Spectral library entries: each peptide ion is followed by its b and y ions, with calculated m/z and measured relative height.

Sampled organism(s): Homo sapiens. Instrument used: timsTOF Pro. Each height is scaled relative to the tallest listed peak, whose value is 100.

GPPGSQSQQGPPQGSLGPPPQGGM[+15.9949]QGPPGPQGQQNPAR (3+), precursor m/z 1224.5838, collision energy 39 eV
457.252 <26> [y4]
524.246 <74> [b6]
585.310 <32> [y5]
652.329 <57> [y13++]
713.369 <18> [y6]
867.396 <100> [b9]
924.417 <51> [b10]
995.502 <16> [y9]
1056.506 <32> [y21++]
1085.016 <43> [y22++]
1213.585 <54> [y25++]
1303.650 <19> [y13]
1326.141 <8> [y27++]
1374.667 <20> [y28++]
1403.178 <10> [y29++]
1560.740 <40> [b17]

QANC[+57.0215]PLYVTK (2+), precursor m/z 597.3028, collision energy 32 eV
248.160 <33> [y2]
314.146 <47> [b3]
347.229 <29> [y3]
474.177 <16> [b4]
510.292 <49> [y4]
571.229 <3> [b5]
623.376 <29> [y5]
684.313 <18> [b6]
720.429 <100> [y6]
847.377 <3> [b7]
880.460 <17> [y7]
946.445 <14> [b8]
994.503 <22> [y8]
1065.540 <13> [y9]

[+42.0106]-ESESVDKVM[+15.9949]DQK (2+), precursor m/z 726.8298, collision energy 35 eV
275.171 <33> [y2]
388.135 <98> [b3]
475.167 <71> [b4]
537.234 <80> [y4]
636.302 <46> [y5]
689.262 <66> [b6]
764.397 <100> [y6]
879.424 <75> [y7]
916.426 <79> [b8]
978.492 <29> [y8]
1065.525 <24> [y9]
1178.488 <23> [b10]
1194.567 <64> [y10]

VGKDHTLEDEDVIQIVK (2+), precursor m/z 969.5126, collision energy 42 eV
359.265 <69> [y3]
487.324 <56> [y4]
537.278 <87> [b5]
638.326 <70> [b6]
699.476 <31> [y6]
751.410 <100> [b7]
880.452 <44> [b8]
995.479 <31> [b9]
1058.573 <47> [y9]
1124.522 <64> [b10]
1239.549 <47> [b11]

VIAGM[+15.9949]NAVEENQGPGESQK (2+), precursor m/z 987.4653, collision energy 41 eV
213.160 <56> [b2]
275.171 <46> [y2]
341.218 <42> [b4]
362.203 <58> [y3]
488.254 <48> [b5]
491.246 <41> [y4]
548.267 <26> [y5]
602.297 <40> [b6]
645.320 <42> [y6]
673.334 <100> [b7]
702.342 <44> [y7]
772.402 <63> [b8]
830.400 <38> [y8]
901.445 <28> [b9]
944.443 <29> [y9]
1030.487 <47> [b10]
1073.486 <52> [y10]
1144.530 <7> [b11]
1202.528 <46> [y11]
1272.589 <46> [b12]
1301.597 <45> [y12]
1329.610 <32> [b13]
1483.685 <19> [b15]
1486.677 <32> [y14]

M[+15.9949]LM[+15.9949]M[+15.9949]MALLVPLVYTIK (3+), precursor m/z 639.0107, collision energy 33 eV
260.197 <53> [y2]
408.162 <28> [b3]
417.260 <29> [y7++]
524.308 <74> [y4]
555.198 <29> [b4]
623.376 <47> [y5]
686.238 <17> [b5]
736.460 <26> [y6]
757.275 <85> [b6]
833.513 <100> [y7]
870.359 <36> [b7]
932.582 <13> [y8]
983.443 <24> [b8]
1082.512 <26> [b9]

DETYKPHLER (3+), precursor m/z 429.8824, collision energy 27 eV
245.077 <12> [b2]
277.656 <20> [y4++]
304.162 <9> [y2]
326.182 <8> [y5++]
390.230 <17> [y6++]
417.246 <24> [y3]
522.285 <12> [y8++]
554.305 <6> [y4]
557.264 <9> [b9++]
651.357 <100> [y5]
779.452 <10> [y6]
871.394 <6> [b7]
942.516 <10> [y7]

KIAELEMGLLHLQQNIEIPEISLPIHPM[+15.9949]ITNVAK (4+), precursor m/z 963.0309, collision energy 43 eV
218.150 <79> [y2]
431.261 <45> [y4]
442.266 <50> [b4]
493.273 <48> [b9++]
513.774 <10> [y9++]
532.309 <72> [y5]
555.350 <27> [b5]
570.316 <44> [y10++]
618.344 <68> [b11++]
618.842 <100> [y11++]
674.886 <56> [b12++]
675.384 <41> [y12++]
684.393 <76> [b6]
718.900 <50> [y13++]
738.916 <67> [b13++]
775.442 <56> [y14++]
802.945 <18> [b14++]
859.967 <74> [b15++]
872.455 <61> [b8]
888.490 <86> [y16++]
889.481 <42> [y8]
916.509 <81> [b16++]
945.032 <66> [y17++]
981.030 <67> [b17++]
985.539 <48> [b9]
1009.553 <43> [y18++]
1026.540 <41> [y9]
1037.572 <44> [b18++]
1066.095 <10> [y19++]
1098.623 <38> [b10]
1123.117 <10> [y20++]
1150.620 <48> [b20++]
1187.146 <57> [y21++]
1235.682 <40> [b11]
1236.677 <38> [y11]
1250.678 <62> [b22++]
1251.175 <41> [y22++]
1307.220 <25> [b23++]